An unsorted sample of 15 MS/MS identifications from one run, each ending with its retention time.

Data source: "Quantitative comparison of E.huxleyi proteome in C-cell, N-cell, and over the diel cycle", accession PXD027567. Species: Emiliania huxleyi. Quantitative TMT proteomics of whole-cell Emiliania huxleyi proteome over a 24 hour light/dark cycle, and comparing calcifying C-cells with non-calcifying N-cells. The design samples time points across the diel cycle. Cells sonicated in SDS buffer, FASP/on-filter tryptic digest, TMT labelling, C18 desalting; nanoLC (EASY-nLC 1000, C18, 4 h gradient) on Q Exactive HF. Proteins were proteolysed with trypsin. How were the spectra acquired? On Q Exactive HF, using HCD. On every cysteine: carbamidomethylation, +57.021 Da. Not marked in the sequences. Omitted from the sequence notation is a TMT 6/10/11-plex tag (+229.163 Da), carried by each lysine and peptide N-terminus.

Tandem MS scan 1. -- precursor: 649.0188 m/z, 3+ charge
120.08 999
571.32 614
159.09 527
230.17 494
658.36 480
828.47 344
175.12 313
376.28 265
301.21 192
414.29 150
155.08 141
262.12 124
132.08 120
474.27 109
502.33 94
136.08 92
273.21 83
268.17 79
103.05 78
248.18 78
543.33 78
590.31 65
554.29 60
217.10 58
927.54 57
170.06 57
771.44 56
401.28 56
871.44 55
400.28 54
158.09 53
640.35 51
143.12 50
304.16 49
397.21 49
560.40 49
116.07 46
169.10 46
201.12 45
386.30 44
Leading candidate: AIEDLGVFNWPGLER
Est. probability: 99%
Fragment annotation: 175.12 y1 | 304.16 y2 | 474.27 y4 | 571.32 y5 | 871.44 y7 | 301.21 b1 | 414.29 b2 | 543.33 b3 | 658.36 b4 | 771.44 b5 | 828.47 b6 | 927.54 b7 | 158.09 y1-NH3 | 554.29 y5-NH3 | 640.35 b4-H2O | 273.21 a1 | 386.30 a2 | 155.08 int. PG | 262.12 int. FN | 268.17 int. PGL | 397.21 int. PGLE | 120.08 Imm-F | 159.09 Imm-W | 230.17 cleaved tag
Eluted at 227.0 min

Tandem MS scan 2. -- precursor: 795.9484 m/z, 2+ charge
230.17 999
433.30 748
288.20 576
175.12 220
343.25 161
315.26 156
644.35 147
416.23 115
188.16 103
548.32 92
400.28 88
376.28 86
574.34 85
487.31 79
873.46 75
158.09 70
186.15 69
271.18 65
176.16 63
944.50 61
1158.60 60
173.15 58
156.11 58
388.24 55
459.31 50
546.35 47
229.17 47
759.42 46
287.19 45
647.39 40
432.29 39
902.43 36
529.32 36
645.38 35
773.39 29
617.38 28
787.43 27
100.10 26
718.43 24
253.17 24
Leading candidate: LGSSANNAVDGK
Est. probability: 99%
Fragment annotation: 376.28 y1 | 433.30 y2 | 548.32 y3 | 647.39 y4 | 718.43 y5 | 343.25 b1 | 400.28 b2 | 487.31 b3 | 574.34 b4 | 645.38 b5 | 759.42 b6 | 873.46 b7 | 944.50 b8 | 1158.60 b10 | 315.26 a1 | 459.31 a3 | 546.35 a4 | 617.38 a5 | 787.43 precursor-NH3++ | 230.17 cleaved tag
Eluted at 63.9 min

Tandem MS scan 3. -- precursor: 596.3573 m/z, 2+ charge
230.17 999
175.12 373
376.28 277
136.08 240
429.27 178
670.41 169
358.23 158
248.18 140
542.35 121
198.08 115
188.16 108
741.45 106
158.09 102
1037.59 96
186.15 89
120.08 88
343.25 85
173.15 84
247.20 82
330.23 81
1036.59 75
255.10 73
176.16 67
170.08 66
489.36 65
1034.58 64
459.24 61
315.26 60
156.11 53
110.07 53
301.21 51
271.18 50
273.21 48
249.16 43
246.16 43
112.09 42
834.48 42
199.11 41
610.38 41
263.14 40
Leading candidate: QALQAYLR
Est. probability: 99%
Fragment annotation: 175.12 y1 | 834.48 y7 | 358.23 b1 | 429.27 b2 | 542.35 b3 | 670.41 b4 | 741.45 b5 | 158.09 y1-NH3 | 271.18 y2-NH3 | 330.23 a1 | 112.09 Imm-R-NH3 | 136.08 Imm-Y | 230.17 cleaved tag
Eluted at 103.5 min

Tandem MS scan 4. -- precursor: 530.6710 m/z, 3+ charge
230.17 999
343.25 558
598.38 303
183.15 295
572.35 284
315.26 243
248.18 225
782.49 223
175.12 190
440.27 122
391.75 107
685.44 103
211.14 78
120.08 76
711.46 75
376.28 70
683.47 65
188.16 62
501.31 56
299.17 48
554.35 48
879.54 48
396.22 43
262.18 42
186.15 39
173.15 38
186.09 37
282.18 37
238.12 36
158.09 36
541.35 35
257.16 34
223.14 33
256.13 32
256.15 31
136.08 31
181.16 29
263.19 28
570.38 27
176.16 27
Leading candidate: IPTGLPPIANIVR
Est. probability: 99%
Fragment annotation: 175.12 y1 | 501.31 y4 | 572.35 y5 | 685.44 y6 | 782.49 y7 | 391.75 y7++ | 879.54 y8 | 440.27 y8++ | 343.25 b1 | 541.35 b3 | 598.38 b4 | 711.46 b5 | 158.09 y1-NH3 | 257.16 y2-NH3 | 315.26 a1 | 570.38 a4 | 683.47 a5 | 183.15 int. LP-CO | 186.09 int. AN | 211.14 int. LP | 238.12 int. PTG-H2O | 256.13 int. PTG | 282.18 int. PIA | 299.17 int. IAN | 396.22 int. PIAN | 230.17 cleaved tag
Eluted at 206.0 min

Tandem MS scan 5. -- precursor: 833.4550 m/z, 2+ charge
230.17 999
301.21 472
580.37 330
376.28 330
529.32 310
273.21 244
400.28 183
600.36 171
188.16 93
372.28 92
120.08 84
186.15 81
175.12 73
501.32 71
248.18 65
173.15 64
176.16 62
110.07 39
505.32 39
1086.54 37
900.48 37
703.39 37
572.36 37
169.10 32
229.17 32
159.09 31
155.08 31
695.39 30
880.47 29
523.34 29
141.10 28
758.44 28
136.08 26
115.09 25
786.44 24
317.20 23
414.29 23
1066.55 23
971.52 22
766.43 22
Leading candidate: AVEAWNADGFK
Est. probability: 99%
Fragment annotation: 376.28 y1 | 523.34 y2 | 580.37 y3 | 695.39 y4 | 766.43 y5 | 880.47 y6 | 1066.55 y7 | 301.21 b1 | 400.28 b2 | 529.32 b3 | 600.36 b4 | 786.44 b5 | 900.48 b6 | 971.52 b7 | 1086.54 b8 | 273.21 a1 | 372.28 a2 | 501.32 a3 | 572.36 a4 | 758.44 a5 | 120.08 Imm-F | 159.09 Imm-W | 230.17 cleaved tag
Eluted at 148.2 min

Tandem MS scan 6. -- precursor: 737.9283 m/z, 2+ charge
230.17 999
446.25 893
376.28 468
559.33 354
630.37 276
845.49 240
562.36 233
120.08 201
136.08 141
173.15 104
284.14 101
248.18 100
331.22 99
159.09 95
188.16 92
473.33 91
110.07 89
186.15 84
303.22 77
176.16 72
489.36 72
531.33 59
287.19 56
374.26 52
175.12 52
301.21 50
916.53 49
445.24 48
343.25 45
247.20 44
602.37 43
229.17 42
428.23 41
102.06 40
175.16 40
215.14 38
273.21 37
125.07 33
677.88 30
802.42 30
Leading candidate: TDLAPWWK
Est. probability: 99%
Fragment annotation: 376.28 y1 | 562.36 y2 | 845.49 y4 | 916.53 y5 | 331.22 b1 | 446.25 b2 | 559.33 b3 | 630.37 b4 | 428.23 b2-H2O | 303.22 a1 | 531.33 a3 | 602.37 a4 | 284.14 int. PW | 159.09 Imm-W | 230.17 cleaved tag
Eluted at 182.0 min

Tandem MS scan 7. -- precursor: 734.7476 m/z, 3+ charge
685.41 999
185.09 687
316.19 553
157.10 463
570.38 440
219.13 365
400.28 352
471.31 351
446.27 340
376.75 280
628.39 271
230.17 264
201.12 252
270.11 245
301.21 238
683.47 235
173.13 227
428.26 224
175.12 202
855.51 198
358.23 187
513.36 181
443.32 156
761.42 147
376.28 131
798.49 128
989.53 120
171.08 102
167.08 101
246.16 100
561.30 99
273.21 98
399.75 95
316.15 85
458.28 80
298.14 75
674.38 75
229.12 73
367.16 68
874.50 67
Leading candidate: AVIDGIGASTVDISLDSLAR
Est. probability: 99%
Fragment annotation: 175.12 y1 | 246.16 y2 | 446.27 y4 | 561.30 y5 | 674.38 y6 | 761.42 y7 | 874.50 y8 | 989.53 y9 | 301.21 b1 | 400.28 b2 | 513.36 b3 | 628.39 b4 | 685.41 b5 | 798.49 b6 | 855.51 b7 | 428.26 y4-H2O | 273.21 a1 | 173.13 int. TV-CO | 201.12 int. TV | 229.12 int. ID | 298.14 int. TVD-H2O | 316.15 int. TVD | 230.17 cleaved tag
Eluted at 220.2 min

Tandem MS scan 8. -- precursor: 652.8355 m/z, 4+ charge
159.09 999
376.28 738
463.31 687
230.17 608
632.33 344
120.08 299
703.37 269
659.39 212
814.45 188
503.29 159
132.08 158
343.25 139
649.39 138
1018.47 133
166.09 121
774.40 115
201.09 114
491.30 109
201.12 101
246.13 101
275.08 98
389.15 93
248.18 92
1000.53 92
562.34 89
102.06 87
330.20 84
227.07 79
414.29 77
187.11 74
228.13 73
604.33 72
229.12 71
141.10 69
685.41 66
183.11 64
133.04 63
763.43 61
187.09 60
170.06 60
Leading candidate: LCEAAEDLNCIDVLNWSK
Est. probability: 99%
Fragment annotation: 376.28 y1 | 463.31 y2 | 649.39 y3 | 763.43 y4 | 343.25 b1 | 503.29 b2 | 632.33 b3 | 703.37 b4 | 774.40 b5 | 1018.47 b7 | 604.33 a3 | 201.09 int. EA | 201.12 int. DL-CO | 228.13 int. LN | 229.12 int. DL | 275.08 int. NC | 389.15 int. CID | 102.06 Imm-E | 133.04 Imm-C(cam) | 159.09 Imm-W | 230.17 cleaved tag
Eluted at 225.7 min

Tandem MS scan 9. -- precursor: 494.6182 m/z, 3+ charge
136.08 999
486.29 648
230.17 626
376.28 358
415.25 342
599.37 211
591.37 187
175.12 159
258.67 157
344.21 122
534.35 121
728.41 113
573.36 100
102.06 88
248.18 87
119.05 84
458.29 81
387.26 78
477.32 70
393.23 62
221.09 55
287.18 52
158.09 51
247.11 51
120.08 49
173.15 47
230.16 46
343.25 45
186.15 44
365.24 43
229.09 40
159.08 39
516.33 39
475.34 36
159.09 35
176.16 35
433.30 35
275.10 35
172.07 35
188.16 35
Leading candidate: NAAIEYGGTK
Est. probability: 99%
Fragment annotation: 376.28 y1 | 477.32 y2 | 534.35 y3 | 591.37 y4 | 344.21 b1 | 415.25 b2 | 486.29 b3 | 599.37 b4 | 728.41 b5 | 230.16 y2-H2O++ | 516.33 y3-H2O | 258.67 y3-H2O++ | 573.36 y4-H2O | 287.18 y4-H2O++ | 387.26 a2 | 458.29 a3 | 159.08 int. GT | 221.09 int. YG | 102.06 Imm-E | 136.08 Imm-Y | 230.17 cleaved tag
Eluted at 63.7 min

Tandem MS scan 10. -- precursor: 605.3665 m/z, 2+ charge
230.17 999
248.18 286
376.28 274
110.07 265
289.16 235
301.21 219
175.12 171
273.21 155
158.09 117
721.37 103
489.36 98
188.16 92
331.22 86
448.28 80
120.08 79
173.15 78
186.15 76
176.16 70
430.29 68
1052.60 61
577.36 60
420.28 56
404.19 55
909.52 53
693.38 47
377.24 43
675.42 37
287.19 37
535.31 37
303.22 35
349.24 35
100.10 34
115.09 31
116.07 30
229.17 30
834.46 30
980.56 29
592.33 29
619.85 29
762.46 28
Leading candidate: AFSGEIK
Est. probability: 99%
Fragment annotation: 376.28 y1 | 489.36 y2 | 675.42 y4 | 762.46 y5 | 909.52 y6 | 301.21 b1 | 448.28 b2 | 535.31 b3 | 592.33 b4 | 721.37 b5 | 834.46 b6 | 273.21 a1 | 420.28 a2 | 693.38 a5 | 120.08 Imm-F | 230.17 cleaved tag
Eluted at 87.2 min

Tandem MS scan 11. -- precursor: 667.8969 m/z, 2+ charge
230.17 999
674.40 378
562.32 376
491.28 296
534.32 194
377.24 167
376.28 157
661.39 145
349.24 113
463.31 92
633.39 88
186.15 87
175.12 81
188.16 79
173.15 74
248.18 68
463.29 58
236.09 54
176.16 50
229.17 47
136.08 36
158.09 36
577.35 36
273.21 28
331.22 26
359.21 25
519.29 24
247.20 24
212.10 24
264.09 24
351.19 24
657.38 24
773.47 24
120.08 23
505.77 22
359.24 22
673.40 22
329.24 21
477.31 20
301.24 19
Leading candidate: FNAVPNSK
Est. probability: 99%
Fragment annotation: 376.28 y1 | 463.31 y2 | 577.35 y3 | 674.40 y4 | 773.47 y5 | 377.24 b1 | 491.28 b2 | 562.32 b3 | 661.39 b4 | 657.38 y4-NH3 | 349.24 a1 | 463.29 a2 | 534.32 a3 | 633.39 a4 | 212.10 int. PN | 120.08 Imm-F | 230.17 cleaved tag
Eluted at 78.2 min

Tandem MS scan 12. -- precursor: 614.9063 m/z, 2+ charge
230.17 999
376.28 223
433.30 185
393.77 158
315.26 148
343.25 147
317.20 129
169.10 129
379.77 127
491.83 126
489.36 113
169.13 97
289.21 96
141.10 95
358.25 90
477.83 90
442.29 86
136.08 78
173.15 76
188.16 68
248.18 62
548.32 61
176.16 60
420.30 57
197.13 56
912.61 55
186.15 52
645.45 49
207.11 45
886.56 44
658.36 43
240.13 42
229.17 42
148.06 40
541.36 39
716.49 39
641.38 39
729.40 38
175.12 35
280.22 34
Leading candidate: SPVAGVLK
Est. probability: 99%
Fragment annotation: 376.28 y1 | 489.36 y2 | 645.45 y4 | 716.49 y5 | 912.61 y7 | 317.20 b1 | 641.38 b5 | 289.21 a1 | 230.17 cleaved tag
Eluted at 104.7 min

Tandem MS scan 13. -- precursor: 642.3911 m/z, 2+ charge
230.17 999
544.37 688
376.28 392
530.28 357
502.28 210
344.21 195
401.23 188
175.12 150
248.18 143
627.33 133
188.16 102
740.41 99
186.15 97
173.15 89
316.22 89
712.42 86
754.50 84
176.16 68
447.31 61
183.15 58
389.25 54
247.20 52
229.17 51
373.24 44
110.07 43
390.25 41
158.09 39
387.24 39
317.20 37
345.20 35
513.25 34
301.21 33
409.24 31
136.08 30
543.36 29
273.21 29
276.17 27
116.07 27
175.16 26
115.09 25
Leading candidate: NGEPIPAK
Est. probability: 99%
Fragment annotation: 376.28 y1 | 447.31 y2 | 544.37 y3 | 754.50 y5 | 344.21 b1 | 401.23 b2 | 530.28 b3 | 627.33 b4 | 740.41 b5 | 513.25 b3-NH3 | 316.22 a1 | 373.24 a2 | 502.28 a3 | 712.42 a5 | 230.17 cleaved tag
Eluted at 53.6 min

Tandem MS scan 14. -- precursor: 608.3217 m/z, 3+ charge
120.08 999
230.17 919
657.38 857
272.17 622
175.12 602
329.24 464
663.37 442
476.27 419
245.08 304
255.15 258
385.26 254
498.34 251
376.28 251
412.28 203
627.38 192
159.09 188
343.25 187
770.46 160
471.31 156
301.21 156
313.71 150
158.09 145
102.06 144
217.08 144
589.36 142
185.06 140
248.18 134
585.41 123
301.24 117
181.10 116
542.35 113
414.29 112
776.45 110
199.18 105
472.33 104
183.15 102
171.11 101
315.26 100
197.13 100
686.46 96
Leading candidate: VM(+15.99)ITDEFDELLPR
Est. probability: 99%
Fragment annotation: 175.12 y1 | 272.17 y2 | 385.26 y3 | 498.34 y4 | 627.38 y5 | 329.24 b1 | 476.27 b2 | 589.36 b3 | 158.09 y1-NH3 | 255.15 y2-NH3 | 412.28 b2-CH4SO | 301.24 a1 | 217.08 int. TD | 245.08 int. DE | 102.06 Imm-E | 120.08 Imm-F | 230.17 cleaved tag
Likely interfering peptide: LQADILGTPTLIIAR, charge 3, m/z 608.71; its peaks: 471.31 b2 | 472.33 y4 | 542.35 b3 | 585.41 y5 | 657.38 b4 | 686.46 y6 | 770.46 b5
Eluted at 216.4 min

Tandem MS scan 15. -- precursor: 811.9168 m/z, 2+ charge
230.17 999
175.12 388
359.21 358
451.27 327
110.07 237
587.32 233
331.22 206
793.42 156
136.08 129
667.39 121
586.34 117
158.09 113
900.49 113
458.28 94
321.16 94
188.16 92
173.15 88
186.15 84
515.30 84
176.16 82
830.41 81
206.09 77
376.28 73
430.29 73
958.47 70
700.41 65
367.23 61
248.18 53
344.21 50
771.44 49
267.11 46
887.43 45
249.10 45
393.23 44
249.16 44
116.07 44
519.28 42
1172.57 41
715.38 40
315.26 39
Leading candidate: EVGAEDGAVDIYR
Est. probability: 99%
Fragment annotation: 175.12 y1 | 451.27 y3 | 793.42 y7 | 359.21 b1 | 458.28 b2 | 515.30 b3 | 586.34 b4 | 715.38 b5 | 830.41 b6 | 887.43 b7 | 958.47 b8 | 1172.57 b10 | 158.09 y1-NH3 | 321.16 y2-NH3 | 331.22 a1 | 430.29 a2 | 136.08 Imm-Y | 230.17 cleaved tag
Eluted at 102.3 min